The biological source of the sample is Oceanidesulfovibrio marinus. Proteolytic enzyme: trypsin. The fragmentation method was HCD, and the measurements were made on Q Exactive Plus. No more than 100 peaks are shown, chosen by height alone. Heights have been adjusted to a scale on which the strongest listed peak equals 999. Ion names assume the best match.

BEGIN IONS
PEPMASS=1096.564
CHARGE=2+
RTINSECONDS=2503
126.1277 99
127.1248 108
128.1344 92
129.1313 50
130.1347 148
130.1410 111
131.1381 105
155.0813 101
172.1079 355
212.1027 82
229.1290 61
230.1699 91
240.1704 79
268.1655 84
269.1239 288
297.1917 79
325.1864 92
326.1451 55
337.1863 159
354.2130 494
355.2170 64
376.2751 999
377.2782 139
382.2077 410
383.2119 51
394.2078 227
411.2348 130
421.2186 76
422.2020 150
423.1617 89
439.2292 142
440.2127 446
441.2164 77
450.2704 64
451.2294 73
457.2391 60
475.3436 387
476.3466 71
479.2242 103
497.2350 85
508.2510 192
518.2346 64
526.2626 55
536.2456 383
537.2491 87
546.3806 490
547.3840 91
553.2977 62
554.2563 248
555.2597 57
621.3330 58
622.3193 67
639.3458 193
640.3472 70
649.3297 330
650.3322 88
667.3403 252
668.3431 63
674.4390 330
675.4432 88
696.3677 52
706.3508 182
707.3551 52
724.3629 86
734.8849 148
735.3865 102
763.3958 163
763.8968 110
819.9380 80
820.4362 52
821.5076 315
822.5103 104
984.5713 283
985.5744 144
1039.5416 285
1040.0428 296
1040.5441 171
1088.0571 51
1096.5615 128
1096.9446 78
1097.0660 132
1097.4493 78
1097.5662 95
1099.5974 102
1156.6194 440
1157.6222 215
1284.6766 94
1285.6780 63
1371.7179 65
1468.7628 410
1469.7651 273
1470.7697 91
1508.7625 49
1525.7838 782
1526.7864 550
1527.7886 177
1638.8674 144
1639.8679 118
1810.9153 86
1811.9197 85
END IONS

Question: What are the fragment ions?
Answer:
376.2751,y1 +K[TMT6plex]
475.3436,y2 +V
546.3806,y3 +A
674.4390,y4 +Q
821.5076,y5 +F
984.5713,y6 +Y
1099.5974,y7 +D
1156.6194,y8 +G
1284.6766,y9 +Q
1371.7179,y10 +S
1468.7628,y11 +P
734.8849,y11++
1525.7838,y12 +G
763.3958,y12++
1638.8674,y13 +I
819.9380,y13++
1810.9153,y15 +GD
1039.5416,y18++ +PGL
212.1027,b3 +GGP
269.1239,b4 +G
382.2077,b5 +L
439.2292,b6 +G
554.2563,b7 +D
667.3403,b8 +I
724.3629,b9 +G
1508.7625,y12-NH3
421.2186,b6-H2O
536.2456,b7-H2O
649.3297,b8-H2O
706.3508,b9-H2O
354.2130,a5
411.2348,a6
526.2626,a7
639.3458,a8
696.3677,a9
1096.5615,prec++
155.0813,internal GP
268.1655,internal PGL
325.1864,internal GPGL
440.2127,internal PGLGD
553.2977,internal PGLGDI
230.1699,cleaved tag
126.1277,reporter ion
127.1248,reporter ion
128.1344,reporter ion
129.1313,reporter ion
130.1347,reporter ion
130.1410,reporter ion
131.1381,reporter ion
355.2170,a5 13C
377.2782,y1 13C
383.2119,b5 13C
441.2164,internal PGLGD 13C
476.3466,y2 13C
537.2491,b7-H2O 13C
547.3840,y3 13C
555.2597,b7 13C
640.3472,a8 13C
650.3322,b8-H2O 13C
668.3431,b8 13C
675.4432,y4 13C
707.3551,b9-H2O 13C
735.3865,y11++ 13C
763.8968,y12++ 13C
820.4362,y13++ 13C
822.5103,y5 13C
985.5744,y6 13C
1040.0428,y18++ 13C
1040.5441,y18++ 13C2
1097.0660,prec++ 13C
1097.5662,prec++ 13C2
1157.6222,y8 13C
1285.6780,y9 13C
1469.7651,y11 13C
1470.7697,y11 13C2
1526.7864,y12 13C
1527.7886,y12 13C2
1639.8679,y13 13C
1811.9197,y15 13C

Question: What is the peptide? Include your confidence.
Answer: GGPGLGDIGPSQGDYFQAVK[TMT6plex]
Reliability: confident

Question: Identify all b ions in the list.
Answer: b3, b4, b5, b6, b7, b8 and b9.